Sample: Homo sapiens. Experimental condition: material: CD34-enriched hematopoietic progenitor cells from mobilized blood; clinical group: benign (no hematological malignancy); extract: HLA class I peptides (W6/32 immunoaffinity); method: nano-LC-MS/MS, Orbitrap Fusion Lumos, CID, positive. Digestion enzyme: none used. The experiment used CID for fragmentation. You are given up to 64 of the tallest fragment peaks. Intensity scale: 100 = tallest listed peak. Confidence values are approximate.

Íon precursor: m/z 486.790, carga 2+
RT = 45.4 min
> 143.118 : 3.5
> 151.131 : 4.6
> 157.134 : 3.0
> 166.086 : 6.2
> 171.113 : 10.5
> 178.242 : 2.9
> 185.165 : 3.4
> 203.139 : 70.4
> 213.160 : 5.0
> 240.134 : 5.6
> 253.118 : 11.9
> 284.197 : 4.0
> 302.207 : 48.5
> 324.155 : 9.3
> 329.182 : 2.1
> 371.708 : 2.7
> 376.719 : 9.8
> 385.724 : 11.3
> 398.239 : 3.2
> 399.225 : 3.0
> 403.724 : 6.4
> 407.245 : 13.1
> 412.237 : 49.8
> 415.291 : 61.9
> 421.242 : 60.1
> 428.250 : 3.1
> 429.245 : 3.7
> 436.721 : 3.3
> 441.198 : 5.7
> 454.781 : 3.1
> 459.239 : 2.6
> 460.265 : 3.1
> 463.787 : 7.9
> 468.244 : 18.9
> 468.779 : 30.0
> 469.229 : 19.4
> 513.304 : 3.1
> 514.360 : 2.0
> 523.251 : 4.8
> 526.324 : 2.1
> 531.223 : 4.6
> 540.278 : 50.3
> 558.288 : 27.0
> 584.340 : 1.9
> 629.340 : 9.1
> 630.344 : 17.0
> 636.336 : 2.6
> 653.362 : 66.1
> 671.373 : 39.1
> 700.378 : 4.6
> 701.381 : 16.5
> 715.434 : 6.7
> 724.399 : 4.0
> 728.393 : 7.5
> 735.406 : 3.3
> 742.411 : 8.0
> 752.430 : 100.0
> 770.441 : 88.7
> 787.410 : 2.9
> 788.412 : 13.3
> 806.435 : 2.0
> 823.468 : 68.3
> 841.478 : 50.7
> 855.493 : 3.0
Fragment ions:
203.139  y2 +AL
302.207  y3 +V
415.291  y4 +I
514.360  y5 +V
715.434  y7 +SN
558.288  b5
671.373  b6 +I
770.441  b7 +V
385.724  b7++
841.478  b8 +A
421.242  b8++
284.197  y3-H2O
240.134  b2-H2O
540.278  b5-H2O
653.362  b6-H2O
752.430  b7-H2O
376.719  b7-H2O++
823.468  b8-H2O
412.237  b8-H2O++
143.118  internal VA-CO
171.113  internal VA
185.165  internal VI-CO
213.160  internal VI
429.245  internal KSNV
Call: EKSNVIVAL, near certain, 99%
Modified residues: none | Molecular formula: C43H77N11O14 | Calculated mass: 971.5651 Da | Bond coverage: 6 of 8 | Organism: Homo sapiens